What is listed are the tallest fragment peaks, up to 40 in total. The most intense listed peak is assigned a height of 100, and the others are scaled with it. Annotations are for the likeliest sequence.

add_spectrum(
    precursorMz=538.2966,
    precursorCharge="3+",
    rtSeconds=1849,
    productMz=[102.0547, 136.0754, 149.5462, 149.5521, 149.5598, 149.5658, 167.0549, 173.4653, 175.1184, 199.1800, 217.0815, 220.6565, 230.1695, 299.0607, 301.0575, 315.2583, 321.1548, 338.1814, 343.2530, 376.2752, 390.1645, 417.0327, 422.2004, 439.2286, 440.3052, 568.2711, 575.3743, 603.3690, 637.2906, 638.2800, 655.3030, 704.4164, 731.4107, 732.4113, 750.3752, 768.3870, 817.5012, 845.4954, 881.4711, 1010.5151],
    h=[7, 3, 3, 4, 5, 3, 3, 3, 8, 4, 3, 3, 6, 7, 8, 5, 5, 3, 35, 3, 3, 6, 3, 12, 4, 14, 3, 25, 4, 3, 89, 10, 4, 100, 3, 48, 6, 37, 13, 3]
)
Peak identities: immonium E 102.05, immonium Y 136.08, y1 175.12, int SE 217.08, whole tag 230.17, a1 315.26, y2-17 321.15, y2 338.18, b1 343.25, int PYE 390.16, y3-17 422.20, y3 439.23, b2 440.31, y4 568.27, a3 575.37, b3 603.37, y5-18 637.29, y5-17 638.28, y5 655.30, a4 704.42, b4 732.41, y6-18 750.38, y6 768.39, a5 817.50, b5 845.50, y7 881.47, y8 1010.52
Best match: [TMT6plex]-LPYEIISETYR (0.99)
Modifications: a TMT 6/10/11-plex tag on the N-terminus; Formula: C72[13C]4H118N15[15N]O22; Monoisotopic mass: 1611.8711 Da; Error: -1.9 ppm; Backbone bonds with an ion: 10 of 10; Protein: ATP-dependent RNA helicase (CTHT_0033080, G0S5I5); Taxon: Chaetomium thermophilum; Stretches of unproven order: none

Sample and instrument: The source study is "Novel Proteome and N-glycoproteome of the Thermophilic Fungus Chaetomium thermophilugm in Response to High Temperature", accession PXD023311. The biological material was derived from Thermochaetoides thermophila. The sample: strain: CGMCC 3.17990; material: mycelium; medium: CCM medium; time: 3 days growth; temperature: 30, 50 and 55 °C mixed in one TMT set; fraction: 8. The protease here was trypsin. Acquisition: HCD on Q Exactive Plus.